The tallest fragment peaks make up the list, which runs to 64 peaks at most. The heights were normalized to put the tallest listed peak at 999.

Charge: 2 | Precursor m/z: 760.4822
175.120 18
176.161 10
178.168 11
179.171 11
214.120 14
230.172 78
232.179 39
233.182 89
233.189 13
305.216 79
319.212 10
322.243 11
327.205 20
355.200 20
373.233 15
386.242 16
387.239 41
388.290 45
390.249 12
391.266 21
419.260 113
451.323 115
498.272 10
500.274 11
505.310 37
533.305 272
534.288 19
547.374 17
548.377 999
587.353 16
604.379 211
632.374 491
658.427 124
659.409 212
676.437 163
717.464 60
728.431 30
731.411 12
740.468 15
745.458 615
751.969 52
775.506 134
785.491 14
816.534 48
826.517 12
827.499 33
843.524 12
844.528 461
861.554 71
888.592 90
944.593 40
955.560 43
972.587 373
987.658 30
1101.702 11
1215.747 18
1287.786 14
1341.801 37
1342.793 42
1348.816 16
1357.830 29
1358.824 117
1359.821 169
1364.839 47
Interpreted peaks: {"y1 +K(+304.21)": 451.323, "y2 +P": 548.377, "y3 +Q": 676.437, "y4 +V": 775.506, "y5 +L": 888.592, "y6 +V": 987.658, "y7 +N": 1101.702, "b1 +(+304.21)-N": 419.260, "b2 +N": 533.305, "b3 +V": 632.374, "b4 +L": 745.458, "b5 +V": 844.528, "b6 +Q": 972.587, "y3-H2O": 658.427, "y3-NH3": 659.409, "b4-NH3": 728.431, "b5-H2O": 826.517, "b5-NH3": 827.499, "b6-NH3": 955.560, "a1": 391.266, "a2": 505.310, "a3": 604.379, "a4": 717.464, "a5": 816.534, "a6": 944.593, "precursor-NH3²⁺": 751.969, "internal NV": 214.120, "internal NVL": 327.205, "tag ion": 305.216}
Rank 1: (+304.21)-NNVLVQPK(+304.21)
Conf.: confident, 99%
PTMs: a TMTpro tag on the N-terminus and a TMTpro tag on K8; Calculated monoisotopic mass: 1518.9379 Da; Precursor error: +7.8 ppm; Protein match: Small G protein signaling modulator 2 (Sgsm2, Q80U12); Protein positions: 263-270; Organism: Mus musculus; Residues the ladder does not order: none

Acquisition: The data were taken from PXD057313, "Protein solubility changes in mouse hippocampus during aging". This one is from Mus musculus. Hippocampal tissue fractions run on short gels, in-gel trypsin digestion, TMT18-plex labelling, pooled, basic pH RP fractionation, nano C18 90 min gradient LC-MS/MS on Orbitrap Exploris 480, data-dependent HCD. Sample conditions: run type: fraction series; material: hippocampus; fraction: 9. The digest was prepared with trypsin. The instrument in this experiment was Orbitrap Exploris 480; ions were fragmented by HCD.